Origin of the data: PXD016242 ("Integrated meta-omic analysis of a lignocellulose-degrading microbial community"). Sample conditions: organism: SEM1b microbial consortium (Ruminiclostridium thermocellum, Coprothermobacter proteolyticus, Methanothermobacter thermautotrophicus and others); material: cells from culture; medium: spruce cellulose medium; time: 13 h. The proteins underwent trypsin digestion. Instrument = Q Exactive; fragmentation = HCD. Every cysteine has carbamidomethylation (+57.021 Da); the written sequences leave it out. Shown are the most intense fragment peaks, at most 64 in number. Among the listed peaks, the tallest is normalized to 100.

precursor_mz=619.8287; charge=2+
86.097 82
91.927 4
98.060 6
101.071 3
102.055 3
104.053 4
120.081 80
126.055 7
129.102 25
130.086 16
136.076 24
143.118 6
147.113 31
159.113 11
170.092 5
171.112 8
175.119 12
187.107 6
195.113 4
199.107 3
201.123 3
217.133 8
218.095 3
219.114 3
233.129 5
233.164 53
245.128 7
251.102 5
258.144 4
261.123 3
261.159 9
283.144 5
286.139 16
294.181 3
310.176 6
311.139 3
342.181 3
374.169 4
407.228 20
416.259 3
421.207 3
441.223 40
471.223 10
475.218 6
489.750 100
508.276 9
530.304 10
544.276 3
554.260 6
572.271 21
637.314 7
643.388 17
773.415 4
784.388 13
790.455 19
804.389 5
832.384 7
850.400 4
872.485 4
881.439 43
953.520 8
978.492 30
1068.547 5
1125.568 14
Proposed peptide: IGDYFINQLR, 99%
Calculated monoisotopic mass: 1237.6455 Da
Mass error: -2.2 ppm
Backbone bonds with an ion: 8 of 9
Measured neutral mass: 1237.643 Da
Order not fixed by the main ion series: Q8-L9
Ions assigned: 86.097 L/I immonium | 120.081 F immonium | 136.076 Y immonium | 790.455 y6 | 643.388 y5 | 286.139 b3 | 1125.568 y9 | 175.119 y1 | 530.304 y4 | 171.112 b2 | 953.520 y7 | 143.118 a2 | 1068.547 y8 | 258.144 a3 | 416.259 y3 | 101.071 Q immonium
Probably mixed in: FLPPFETPYK (2+), giving 147.113 y1 | 261.159 b2 | 310.176 y2 | 407.228 y3 | 508.276 y4 | 637.314 y5 | 784.388 y6 | 881.439 y7 | 978.492 y8